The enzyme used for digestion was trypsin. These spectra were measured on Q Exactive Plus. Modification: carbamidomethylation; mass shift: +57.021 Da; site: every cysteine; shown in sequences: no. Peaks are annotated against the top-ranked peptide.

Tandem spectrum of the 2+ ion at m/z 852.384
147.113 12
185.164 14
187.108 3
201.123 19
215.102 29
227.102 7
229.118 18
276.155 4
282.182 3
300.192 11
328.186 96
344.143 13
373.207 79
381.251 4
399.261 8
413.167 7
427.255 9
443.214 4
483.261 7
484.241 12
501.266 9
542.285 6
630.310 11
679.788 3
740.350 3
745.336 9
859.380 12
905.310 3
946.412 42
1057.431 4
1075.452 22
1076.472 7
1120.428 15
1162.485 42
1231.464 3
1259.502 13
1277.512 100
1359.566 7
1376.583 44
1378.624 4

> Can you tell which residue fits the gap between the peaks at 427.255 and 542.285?
Delta = 115.030; match: aspartate (D) (residue mass 115.027).

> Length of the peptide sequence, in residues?
15 residues long.

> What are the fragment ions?
147.113 y1 +K | 276.155 y2 +E | 373.207 y3 +P | 501.266 y4 +Q | 630.310 y5 +E | 745.336 y6 +D | 859.380 y7 +N | 946.412 y8 +S | 1075.452 y9 +E | 1162.485 y10 +S | 1277.512 y11 +D | 1376.583 y12 +V | 215.102 b2 +VD | 328.186 b3 +I | 427.255 b4 +V | 542.285 b5 +D | 483.261 y4-H2O | 484.241 y4-NH3 | 1259.502 y11-H2O | 1359.566 y12-NH3 | 679.788 y12-H2O^2 | 740.350 b7-H2O | 1057.431 b10-NH3 | 187.108 a2 | 300.192 a3 | 399.261 a4 | 201.123 internal-DI-CO | 227.102 internal-PE | 229.118 internal-DI | 443.214 internal-DIVD

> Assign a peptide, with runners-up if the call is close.
VDIVDSESNDEQPEK
ID confidence: near certain, 99%
Could also be: -

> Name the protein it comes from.
Tudor domain-containing protein (NEZAVI_LOCUS13113, A0A9P0HMD9), residues 343 to 357.